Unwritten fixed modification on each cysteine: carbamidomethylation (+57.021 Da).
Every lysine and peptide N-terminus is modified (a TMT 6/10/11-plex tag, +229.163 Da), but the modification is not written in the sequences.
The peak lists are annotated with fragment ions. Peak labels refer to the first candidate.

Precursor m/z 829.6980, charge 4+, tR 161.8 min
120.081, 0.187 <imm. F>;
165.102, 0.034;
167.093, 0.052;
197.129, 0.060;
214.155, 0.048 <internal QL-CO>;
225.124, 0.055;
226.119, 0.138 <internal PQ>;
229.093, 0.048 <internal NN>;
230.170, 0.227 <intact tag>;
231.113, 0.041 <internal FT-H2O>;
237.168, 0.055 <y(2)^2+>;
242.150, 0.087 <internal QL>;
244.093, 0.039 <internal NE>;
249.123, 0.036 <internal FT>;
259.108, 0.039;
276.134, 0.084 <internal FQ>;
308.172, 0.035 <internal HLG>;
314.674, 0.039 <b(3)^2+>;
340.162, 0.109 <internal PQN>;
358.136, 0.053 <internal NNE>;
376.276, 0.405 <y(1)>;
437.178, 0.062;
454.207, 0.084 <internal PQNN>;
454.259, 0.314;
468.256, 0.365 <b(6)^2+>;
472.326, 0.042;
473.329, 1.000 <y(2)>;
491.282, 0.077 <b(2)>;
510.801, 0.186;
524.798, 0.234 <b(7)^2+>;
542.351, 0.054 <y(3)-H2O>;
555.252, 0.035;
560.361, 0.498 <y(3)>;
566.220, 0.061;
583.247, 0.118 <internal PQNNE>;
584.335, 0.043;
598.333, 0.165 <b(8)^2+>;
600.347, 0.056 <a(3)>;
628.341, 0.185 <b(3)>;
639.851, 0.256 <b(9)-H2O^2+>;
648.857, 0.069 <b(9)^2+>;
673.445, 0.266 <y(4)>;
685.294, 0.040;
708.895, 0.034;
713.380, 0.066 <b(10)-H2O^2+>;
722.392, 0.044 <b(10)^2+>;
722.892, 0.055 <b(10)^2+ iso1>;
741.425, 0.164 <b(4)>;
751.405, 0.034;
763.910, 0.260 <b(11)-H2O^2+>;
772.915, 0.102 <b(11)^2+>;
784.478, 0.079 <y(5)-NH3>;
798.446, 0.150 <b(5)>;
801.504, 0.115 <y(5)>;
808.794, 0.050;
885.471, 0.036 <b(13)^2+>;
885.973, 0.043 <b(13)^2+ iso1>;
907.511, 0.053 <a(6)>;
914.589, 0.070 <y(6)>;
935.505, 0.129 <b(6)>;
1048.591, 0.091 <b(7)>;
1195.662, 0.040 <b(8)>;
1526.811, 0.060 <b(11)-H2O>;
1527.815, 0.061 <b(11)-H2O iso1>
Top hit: FNHLGHIFTFTPQNNEFQLQLSPK (prob. 0.99)
PTMs: only the fixed ones
Elemental formula: C149[13C]8H233N37[15N]2O40
Calculated monoisotopic mass: 3314.7606 Da
Error: +0.7 ppm
Share of listed intensity explained: 85%
Cleavages seen: 17 of 23
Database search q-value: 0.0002
Organism: Homo sapiens

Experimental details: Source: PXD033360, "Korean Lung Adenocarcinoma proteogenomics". organism=Homo sapiens. Recorded for this sample: material: lung tissue; clinical group: never-smoker lung adenocarcinoma without EGFR or ALK alteration; extract: tryptic peptides, high-pH reversed-phase fraction, global proteome; fraction: 1. Proteins were digested with trypsin. Recorded with HCD fragmentation (instrument: Q Exactive).